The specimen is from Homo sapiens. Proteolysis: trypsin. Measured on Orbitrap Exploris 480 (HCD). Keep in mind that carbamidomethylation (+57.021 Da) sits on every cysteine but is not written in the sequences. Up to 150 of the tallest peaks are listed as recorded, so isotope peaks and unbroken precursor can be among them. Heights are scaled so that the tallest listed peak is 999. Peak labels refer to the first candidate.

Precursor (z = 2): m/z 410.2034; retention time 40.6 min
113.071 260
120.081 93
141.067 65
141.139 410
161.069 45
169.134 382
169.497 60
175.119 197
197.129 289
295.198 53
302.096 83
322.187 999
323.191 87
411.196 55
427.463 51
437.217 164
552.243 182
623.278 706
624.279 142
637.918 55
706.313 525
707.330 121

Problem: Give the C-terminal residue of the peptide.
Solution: R (arginine).

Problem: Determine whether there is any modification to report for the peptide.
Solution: No, there is none to report.

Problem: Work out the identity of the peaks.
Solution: immonium F = 120.081, a2 = 169.134, y1 = 175.119, b2 = 197.129, int(GED) = 302.096, y2 = 322.187, y2 isotope = 323.191, y3 = 437.217, y5 = 623.278, y5 isotope = 624.279

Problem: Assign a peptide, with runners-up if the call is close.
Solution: PVGEDFR, probability 0.95